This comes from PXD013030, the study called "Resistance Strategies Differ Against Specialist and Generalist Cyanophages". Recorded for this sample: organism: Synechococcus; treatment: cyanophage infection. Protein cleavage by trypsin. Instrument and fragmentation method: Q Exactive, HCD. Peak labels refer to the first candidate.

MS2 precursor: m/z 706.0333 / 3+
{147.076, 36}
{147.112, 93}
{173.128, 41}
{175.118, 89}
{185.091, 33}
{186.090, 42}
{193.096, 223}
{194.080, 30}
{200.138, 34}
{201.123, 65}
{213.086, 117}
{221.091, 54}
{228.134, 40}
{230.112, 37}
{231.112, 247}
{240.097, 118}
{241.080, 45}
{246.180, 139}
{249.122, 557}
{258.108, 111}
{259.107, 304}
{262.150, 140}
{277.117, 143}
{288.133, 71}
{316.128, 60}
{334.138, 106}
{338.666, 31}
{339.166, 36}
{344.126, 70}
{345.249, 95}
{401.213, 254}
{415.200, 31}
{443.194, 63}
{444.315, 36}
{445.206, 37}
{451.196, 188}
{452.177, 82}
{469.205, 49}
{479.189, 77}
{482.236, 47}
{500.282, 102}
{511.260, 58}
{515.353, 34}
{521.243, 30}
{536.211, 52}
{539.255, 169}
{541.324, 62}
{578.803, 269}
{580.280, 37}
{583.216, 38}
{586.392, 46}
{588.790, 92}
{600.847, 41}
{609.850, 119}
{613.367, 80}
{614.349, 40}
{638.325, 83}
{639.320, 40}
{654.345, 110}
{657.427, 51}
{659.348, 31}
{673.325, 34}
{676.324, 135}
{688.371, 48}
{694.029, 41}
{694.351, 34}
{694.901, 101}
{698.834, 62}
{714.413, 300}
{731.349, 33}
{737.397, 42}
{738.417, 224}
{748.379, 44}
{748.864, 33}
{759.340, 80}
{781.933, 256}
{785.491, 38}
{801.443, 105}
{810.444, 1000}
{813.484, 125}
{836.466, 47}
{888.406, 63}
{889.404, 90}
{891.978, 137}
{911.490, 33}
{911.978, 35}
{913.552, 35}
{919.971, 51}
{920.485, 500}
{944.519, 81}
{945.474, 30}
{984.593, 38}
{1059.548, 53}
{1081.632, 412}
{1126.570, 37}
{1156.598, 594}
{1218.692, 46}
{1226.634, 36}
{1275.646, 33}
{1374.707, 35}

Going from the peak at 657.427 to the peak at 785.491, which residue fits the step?
For a gap of 128.064, the match is glutamine (Q), with residue mass 128.059.

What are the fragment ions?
{"147.112": "y1 +K", "246.180": "y2 +V", "345.249": "y3 +V", "173.128": "y3++", "444.315": "y4 +V", "515.353": "y5 +A", "586.392": "y6 +A", "657.427": "y7 +A", "785.491": "y8 +Q", "1081.632": "y11 +PAQ", "541.324": "y11++", "1218.692": "y12 +H", "609.850": "y12++", "694.901": "y14++ +GL", "738.417": "y15++ +S", "781.933": "y16++ +S", "810.444": "y17++ +G", "891.978": "y18++ +Y", "920.485": "y19++ +G", "277.117": "b2 +EF", "334.138": "b3 +G", "801.443": "y17-H2O++", "911.978": "y19-NH3++", "259.107": "b2-H2O", "316.128": "b3-H2O", "479.189": "b4-H2O", "536.211": "b5-H2O", "249.122": "a2", "193.096": "internal GY-CO", "221.091": "internal GY"}

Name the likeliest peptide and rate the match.
EFGYGSSGLHPAQQAAAVVVK (99%)

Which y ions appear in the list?
y1, y2, y3, y4, y5, y6, y7, y8, y11, y12, y14, y15, y16, y17, y18 and y19.

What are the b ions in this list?
b2 and b3.